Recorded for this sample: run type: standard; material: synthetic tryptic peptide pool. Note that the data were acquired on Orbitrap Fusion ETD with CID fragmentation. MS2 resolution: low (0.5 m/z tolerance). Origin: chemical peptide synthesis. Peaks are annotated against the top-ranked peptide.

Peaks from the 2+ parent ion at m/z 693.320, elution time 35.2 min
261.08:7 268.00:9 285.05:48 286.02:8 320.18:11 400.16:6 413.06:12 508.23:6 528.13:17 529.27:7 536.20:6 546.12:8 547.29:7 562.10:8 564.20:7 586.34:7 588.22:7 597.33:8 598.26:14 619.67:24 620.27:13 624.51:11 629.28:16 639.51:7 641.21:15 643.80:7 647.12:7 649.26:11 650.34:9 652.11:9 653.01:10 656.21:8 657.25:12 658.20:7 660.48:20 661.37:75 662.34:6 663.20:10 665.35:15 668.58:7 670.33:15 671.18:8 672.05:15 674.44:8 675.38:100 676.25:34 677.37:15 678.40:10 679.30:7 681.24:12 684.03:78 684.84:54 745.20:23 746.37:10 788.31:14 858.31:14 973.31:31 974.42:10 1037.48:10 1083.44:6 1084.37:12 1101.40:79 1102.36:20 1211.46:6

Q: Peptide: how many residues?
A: 10 residues.

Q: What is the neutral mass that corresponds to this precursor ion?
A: 1384.625 Da, which is the difference m/z − 1.00728 multiplied by 2.

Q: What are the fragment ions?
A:
ion	m/z
b2	285.05
b3	413.06
b4	528.13
b4 iso1	529.27
y4	598.26
y9(2+)	619.67
b5	641.21
precursor-18(2+)	684.03
y5	745.20
y5 iso1	746.37
b6	788.31
y6	858.31
y7	973.31
y7 iso1	974.42
y8-18	1083.44
y8-17	1084.37
y8	1101.40
y8 iso1	1102.36
b9	1211.46

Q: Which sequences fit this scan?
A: FHQDLFFM(+15.99)ER - near certain

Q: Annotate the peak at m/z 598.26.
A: The annotation at m/z 598.26 is y4, which stands for the last 4 residues (FMER), charge 1+.